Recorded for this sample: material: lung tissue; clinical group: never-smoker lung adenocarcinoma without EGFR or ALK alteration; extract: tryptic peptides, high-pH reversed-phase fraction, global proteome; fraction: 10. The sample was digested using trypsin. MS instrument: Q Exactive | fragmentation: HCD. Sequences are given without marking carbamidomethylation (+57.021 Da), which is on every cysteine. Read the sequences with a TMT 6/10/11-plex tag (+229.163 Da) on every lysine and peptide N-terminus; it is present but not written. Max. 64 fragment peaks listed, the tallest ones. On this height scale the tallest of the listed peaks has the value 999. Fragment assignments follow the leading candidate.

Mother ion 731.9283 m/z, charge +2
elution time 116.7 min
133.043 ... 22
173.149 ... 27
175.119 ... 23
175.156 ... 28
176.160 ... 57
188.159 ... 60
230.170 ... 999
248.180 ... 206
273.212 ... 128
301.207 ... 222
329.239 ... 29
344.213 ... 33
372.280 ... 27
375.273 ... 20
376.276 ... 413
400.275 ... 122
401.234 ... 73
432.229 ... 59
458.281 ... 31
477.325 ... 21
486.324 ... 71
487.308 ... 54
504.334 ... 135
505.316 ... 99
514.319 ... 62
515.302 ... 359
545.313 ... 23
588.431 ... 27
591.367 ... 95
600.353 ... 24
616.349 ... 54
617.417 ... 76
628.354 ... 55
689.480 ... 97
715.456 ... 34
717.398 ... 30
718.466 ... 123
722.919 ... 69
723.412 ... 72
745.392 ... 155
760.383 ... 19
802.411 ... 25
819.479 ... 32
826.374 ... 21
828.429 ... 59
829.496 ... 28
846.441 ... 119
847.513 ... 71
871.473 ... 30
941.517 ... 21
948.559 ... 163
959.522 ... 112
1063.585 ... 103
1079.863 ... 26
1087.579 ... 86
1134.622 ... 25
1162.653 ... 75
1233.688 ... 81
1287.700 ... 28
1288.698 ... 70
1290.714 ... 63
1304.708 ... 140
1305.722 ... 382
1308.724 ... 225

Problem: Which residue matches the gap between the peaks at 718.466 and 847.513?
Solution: Gap of 129.047 observed, consistent with residue mass 129.043 for glutamate (E).

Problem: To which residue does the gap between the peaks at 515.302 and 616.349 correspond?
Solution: The separation is 101.047, consistent with threonine (T) at residue mass 101.048.

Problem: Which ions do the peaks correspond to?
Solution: {"376.28": "y1", "504.33": "y2", "617.42": "y3", "718.47": "y4", "847.51": "y5", "948.56": "y6", "1063.59": "y7", "1162.65": "y8", "301.21": "b1", "400.28": "b2", "515.30": "b3", "616.35": "b4", "745.39": "b5", "846.44": "b6", "959.52": "b7", "1087.58": "b8", "486.32": "y2-H2O", "829.50": "y5-H2O", "828.43": "b6-H2O", "941.52": "b7-H2O", "273.21": "a1", "372.28": "a2", "487.31": "a3", "717.40": "a5", "722.92": "parent-H2O(2+)", "723.41": "parent-NH3(2+)", "230.17": "tag ion"}

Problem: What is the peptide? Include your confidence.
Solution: AVDTETLQK
Confidence: 0.99

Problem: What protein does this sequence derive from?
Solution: Probable ATP-dependent RNA helicase DDX60 (DDX60, Q8IY21), residues 1231 to 1239.

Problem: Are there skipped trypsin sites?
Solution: Missed cleavages: none.

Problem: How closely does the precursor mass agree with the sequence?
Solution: The error is -1.6 ppm, given a calculated m/z of 731.9295.

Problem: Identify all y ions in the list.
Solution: y1, y2, y3, y4, y5, y6, y7 and y8.